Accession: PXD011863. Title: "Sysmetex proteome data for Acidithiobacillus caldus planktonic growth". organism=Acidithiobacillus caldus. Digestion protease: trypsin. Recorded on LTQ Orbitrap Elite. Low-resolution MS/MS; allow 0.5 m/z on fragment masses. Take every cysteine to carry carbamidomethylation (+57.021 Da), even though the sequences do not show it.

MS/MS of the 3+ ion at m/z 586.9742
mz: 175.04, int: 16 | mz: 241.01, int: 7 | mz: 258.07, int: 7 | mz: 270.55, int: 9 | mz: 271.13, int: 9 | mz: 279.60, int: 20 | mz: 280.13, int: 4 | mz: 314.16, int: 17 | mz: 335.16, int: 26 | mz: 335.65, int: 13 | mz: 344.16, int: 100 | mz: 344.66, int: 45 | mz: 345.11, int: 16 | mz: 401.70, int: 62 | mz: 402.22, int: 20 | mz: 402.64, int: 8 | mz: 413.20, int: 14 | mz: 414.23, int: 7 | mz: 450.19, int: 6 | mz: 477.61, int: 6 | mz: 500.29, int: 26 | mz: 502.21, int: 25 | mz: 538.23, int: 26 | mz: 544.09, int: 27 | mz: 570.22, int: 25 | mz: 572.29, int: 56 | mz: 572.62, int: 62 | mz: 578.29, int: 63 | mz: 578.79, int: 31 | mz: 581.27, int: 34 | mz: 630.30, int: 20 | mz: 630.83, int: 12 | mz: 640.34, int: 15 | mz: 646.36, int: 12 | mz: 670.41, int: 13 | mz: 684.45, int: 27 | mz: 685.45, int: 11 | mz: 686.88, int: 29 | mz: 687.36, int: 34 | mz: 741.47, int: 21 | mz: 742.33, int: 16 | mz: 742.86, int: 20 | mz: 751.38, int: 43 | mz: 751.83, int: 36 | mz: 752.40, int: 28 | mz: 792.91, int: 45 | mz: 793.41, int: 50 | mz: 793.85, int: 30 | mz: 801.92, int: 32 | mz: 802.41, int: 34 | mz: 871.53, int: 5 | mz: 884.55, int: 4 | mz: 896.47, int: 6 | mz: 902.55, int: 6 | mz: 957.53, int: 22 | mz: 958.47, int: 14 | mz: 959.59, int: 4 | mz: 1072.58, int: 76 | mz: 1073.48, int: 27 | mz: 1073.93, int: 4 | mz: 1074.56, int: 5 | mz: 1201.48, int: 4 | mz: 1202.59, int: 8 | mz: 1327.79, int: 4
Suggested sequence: TRELLAGSEDEQVRR (99%)
Mods: none
Chemical formula: C71H123N25O27
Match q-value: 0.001
Measured neutral mass: 1757.901 Da
Ions assigned:
mz: 175.04, int: 16 [y1] | mz: 241.01, int: 7 [?] | mz: 258.07, int: 7 [b2] | mz: 270.55, int: 9 [?] | mz: 271.13, int: 9 [?] | mz: 279.60, int: 20 [y4 2+] | mz: 280.13, int: 4 [?] | mz: 314.16, int: 17 [y2-NH3] | mz: 335.16, int: 26 [?] | mz: 335.65, int: 13 [?] | mz: 344.16, int: 100 [y5 2+] | mz: 344.66, int: 45 [?] | mz: 345.11, int: 16 [?] | mz: 401.70, int: 62 [y6 2+] | mz: 402.22, int: 20 [?] | mz: 402.64, int: 8 [?] | mz: 413.20, int: 14 [y3-NH3] | mz: 414.23, int: 7 [?] | mz: 450.19, int: 6 [?] | mz: 477.61, int: 6 [?] | mz: 500.29, int: 26 [b4] | mz: 502.21, int: 25 [?] | mz: 538.23, int: 26 [y9 2+] | mz: 544.09, int: 27 [?] | mz: 570.22, int: 25 [?] | mz: 572.29, int: 56 [?] | mz: 572.62, int: 62 [?] | mz: 578.29, int: 63 [?] | mz: 578.79, int: 31 [?] | mz: 581.27, int: 34 [prec-H2O 3+] | mz: 630.30, int: 20 [y11 2+] | mz: 630.83, int: 12 [?] | mz: 640.34, int: 15 [?] | mz: 646.36, int: 12 [?] | mz: 670.41, int: 13 [y5-NH3] | mz: 684.45, int: 27 [b6] | mz: 685.45, int: 11 [b6 13C] | mz: 686.88, int: 29 [y12 2+] | mz: 687.36, int: 34 [y5] | mz: 741.47, int: 21 [b7] | mz: 742.33, int: 16 [?] | mz: 742.86, int: 20 [y13-NH3 2+ or y13-H2O 2+] | mz: 751.38, int: 43 [y13 2+] | mz: 751.83, int: 36 [?] | mz: 752.40, int: 28 [?] | mz: 792.91, int: 45 [b14 2+] | mz: 793.41, int: 50 [?] | mz: 793.85, int: 30 [?] | mz: 801.92, int: 32 [?] | mz: 802.41, int: 34 [y6] | mz: 871.53, int: 5 [?] | mz: 884.55, int: 4 [?] | mz: 896.47, int: 6 [?] | mz: 902.55, int: 6 [?] | mz: 957.53, int: 22 [b9] | mz: 958.47, int: 14 [b9 13C] | mz: 959.59, int: 4 [?] | mz: 1072.58, int: 76 [b10] | mz: 1073.48, int: 27 [b10 13C] | mz: 1073.93, int: 4 [?] | mz: 1074.56, int: 5 [?] | mz: 1201.48, int: 4 [b11] | mz: 1202.59, int: 8 [?] | mz: 1327.79, int: 4 [?]